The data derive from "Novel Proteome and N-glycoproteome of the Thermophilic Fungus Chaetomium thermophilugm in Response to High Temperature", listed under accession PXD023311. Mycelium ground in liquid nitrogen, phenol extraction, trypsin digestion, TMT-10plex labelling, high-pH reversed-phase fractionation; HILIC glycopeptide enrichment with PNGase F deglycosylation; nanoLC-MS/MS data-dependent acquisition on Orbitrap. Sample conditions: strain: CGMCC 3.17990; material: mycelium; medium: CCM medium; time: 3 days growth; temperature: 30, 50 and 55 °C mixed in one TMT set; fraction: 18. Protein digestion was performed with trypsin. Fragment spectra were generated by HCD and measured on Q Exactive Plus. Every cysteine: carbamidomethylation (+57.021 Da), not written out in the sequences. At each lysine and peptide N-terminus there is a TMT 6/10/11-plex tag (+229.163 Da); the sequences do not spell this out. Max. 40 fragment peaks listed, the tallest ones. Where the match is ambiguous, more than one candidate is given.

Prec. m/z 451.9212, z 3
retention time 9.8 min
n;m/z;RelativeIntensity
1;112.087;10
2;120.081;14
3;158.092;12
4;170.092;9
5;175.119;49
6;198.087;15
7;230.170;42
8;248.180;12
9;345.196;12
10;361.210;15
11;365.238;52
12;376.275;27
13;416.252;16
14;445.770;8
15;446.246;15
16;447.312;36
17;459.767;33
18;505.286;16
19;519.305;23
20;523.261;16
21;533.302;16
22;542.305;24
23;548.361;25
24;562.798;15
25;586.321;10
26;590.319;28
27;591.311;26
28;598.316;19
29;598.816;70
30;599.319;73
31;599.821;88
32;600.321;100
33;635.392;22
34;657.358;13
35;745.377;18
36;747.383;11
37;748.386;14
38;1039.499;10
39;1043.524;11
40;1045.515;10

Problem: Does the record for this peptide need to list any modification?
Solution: The answer is no.

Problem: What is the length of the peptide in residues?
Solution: Length: 7 residues.

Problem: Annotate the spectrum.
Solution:
175.119: y_1 +R
523.261: y_4 +SFN
505.286: y_6++ +KE
345.196: b_1 +D
416.252: b_3++ +KE
459.767: b_4++ +S
533.302: b_5++ +F
590.319: b_6++ +N
158.092: y_1-NH3
446.246: precursor-NH3+++
112.087: R-NH3 immonium
120.081: F immonium
230.170: tag ion

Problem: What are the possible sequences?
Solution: DKESFNR
Certainty: 98%